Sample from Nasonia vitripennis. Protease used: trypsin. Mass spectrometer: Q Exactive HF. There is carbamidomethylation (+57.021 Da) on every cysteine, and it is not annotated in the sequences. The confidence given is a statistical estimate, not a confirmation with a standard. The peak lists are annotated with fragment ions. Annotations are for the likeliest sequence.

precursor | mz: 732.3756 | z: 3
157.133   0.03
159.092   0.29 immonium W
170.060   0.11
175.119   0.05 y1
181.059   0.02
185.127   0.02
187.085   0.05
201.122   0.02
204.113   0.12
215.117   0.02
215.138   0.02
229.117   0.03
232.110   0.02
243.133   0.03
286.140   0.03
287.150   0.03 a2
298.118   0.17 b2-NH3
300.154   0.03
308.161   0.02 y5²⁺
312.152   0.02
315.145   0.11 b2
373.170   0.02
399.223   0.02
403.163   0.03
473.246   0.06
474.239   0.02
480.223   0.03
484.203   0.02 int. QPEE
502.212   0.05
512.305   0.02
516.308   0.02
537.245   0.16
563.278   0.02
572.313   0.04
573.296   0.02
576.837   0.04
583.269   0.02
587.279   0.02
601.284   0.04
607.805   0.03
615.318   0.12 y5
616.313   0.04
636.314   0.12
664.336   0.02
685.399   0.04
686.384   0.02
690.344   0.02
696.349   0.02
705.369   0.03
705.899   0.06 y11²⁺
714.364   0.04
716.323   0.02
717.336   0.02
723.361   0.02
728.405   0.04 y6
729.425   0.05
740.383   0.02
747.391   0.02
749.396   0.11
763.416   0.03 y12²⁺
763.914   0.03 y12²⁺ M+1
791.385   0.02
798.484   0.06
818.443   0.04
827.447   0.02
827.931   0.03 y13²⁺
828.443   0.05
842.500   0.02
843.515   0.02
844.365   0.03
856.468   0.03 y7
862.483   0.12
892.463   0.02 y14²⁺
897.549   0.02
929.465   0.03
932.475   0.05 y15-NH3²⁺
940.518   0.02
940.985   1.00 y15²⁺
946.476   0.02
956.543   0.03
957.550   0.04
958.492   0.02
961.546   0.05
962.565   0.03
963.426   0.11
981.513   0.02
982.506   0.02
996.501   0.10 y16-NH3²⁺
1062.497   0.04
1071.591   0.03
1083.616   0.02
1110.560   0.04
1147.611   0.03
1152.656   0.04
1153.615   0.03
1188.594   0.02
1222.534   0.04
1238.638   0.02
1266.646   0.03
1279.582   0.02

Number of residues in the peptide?
17 amino acid residues.

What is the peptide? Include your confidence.
WQPEEDRLWVQLPTNQR - 0.90
Apparently also in the isolation window: SDIGEVLLVGGM(+15.99)TR (2+, m/z 731.88): 373.170 is b4; 480.223 is y4; 502.212 is b5; 537.245 is y5; 601.284 is b6; 636.314 is y6; 714.364 is b7; 749.396 is y7; 827.447 is b8; 862.483 is y8; 961.546 is y9; 1147.611 is y11